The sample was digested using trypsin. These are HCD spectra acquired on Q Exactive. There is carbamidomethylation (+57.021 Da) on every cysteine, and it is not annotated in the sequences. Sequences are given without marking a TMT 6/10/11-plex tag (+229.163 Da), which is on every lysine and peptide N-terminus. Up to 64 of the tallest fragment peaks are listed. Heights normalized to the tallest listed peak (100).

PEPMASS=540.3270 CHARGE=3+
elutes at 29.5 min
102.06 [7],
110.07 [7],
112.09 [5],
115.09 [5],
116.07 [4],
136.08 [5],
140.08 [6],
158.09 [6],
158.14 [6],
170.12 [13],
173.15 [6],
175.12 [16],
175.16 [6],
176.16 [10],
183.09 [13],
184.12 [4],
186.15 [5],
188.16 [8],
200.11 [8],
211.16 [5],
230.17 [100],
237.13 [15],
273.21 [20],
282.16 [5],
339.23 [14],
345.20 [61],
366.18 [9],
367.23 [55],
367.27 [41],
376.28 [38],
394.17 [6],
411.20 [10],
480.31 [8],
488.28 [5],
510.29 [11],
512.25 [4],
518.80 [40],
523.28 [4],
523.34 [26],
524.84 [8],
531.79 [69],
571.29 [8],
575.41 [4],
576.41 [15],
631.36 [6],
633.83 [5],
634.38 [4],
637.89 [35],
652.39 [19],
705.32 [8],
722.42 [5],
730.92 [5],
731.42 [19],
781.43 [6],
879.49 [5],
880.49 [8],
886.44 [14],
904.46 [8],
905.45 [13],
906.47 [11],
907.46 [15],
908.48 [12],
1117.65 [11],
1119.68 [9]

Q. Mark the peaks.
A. y1 = 376.28 | y2++ = 367.27 | y5++ = 524.84 | y7++ = 637.89 | b1 = 345.20 | b3 = 571.29 | b6 = 886.44 | immonium E = 102.06 | whole tag = 230.17

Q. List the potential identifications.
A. DPESLDKK (0.95)